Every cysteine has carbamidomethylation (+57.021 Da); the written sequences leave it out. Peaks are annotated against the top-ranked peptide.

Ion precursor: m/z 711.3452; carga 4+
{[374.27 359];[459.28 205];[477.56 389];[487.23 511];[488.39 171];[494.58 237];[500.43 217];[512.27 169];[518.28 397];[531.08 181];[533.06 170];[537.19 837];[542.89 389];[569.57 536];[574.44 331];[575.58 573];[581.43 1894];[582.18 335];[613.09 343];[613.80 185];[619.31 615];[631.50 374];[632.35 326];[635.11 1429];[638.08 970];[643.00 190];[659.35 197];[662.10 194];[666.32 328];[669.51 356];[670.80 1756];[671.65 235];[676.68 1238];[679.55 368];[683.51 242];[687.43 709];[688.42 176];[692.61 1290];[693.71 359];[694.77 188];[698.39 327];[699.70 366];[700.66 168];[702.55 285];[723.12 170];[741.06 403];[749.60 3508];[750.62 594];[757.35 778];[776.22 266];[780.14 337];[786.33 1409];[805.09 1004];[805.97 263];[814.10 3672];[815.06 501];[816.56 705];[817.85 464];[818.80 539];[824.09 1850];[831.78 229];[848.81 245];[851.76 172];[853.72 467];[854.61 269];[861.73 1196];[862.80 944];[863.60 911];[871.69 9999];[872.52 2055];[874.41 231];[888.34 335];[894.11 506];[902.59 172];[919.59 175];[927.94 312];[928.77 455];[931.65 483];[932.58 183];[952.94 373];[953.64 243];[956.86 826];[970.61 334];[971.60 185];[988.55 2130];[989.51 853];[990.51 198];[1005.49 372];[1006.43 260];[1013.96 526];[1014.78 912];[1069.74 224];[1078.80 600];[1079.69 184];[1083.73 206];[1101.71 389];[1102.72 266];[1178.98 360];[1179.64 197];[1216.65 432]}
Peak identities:
  518.28 y4
  631.50 y5 +L
  953.64 y8 +GHK
  635.11 y10++ +WE
  692.61 y11++ +D
  749.60 y12++ +N
  814.10 y13++ +E
  871.69 y14++ +D
  581.43 y14+++
  956.86 y16++ +GL
  638.08 y16+++
  676.68 y17+++ +D
  786.33 y20+++ +SIE
  824.09 y21+++ +I
  861.73 y22+++ +I
  374.27 b3 +YPI
  487.23 b4 +I
  574.44 b5 +S
  687.43 b6 +I
  816.56 b7 +E
  931.65 b8 +D
  988.55 b9 +G
  1101.71 b10 +L
  1216.65 b11 +D
  805.09 y13-H2O++
  488.39 b4 isotope
  688.42 b6 isotope
  932.58 b8 isotope
  989.51 b9 isotope
  1102.72 b10 isotope
Candidate: YPIISIEDGLDENDWEGHKLLTER (99%)
Chemical formula: C126H192N32O43
Precursor error: -10.7 ppm
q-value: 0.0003
Source protein: Enolase (eno, P37869)
Neutral mass: 2841.352 Da
Residues whose order the peaks leave open: Y1-P2, W15-E16, G17-K19, L21-R24

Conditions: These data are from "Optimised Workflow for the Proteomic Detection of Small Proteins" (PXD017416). The sample was sourced from Bacillus subtilis subsp. subtilis str. 168. Recorded for this sample: strain: 168 trp+; material: cells (intracellular proteins); extract: Arg-C digest; method: LTQ Orbitrap Elite, CID. Precursors were fragmented using CID. Fragments were measured at unit resolution, so match them within 0.5 m/z.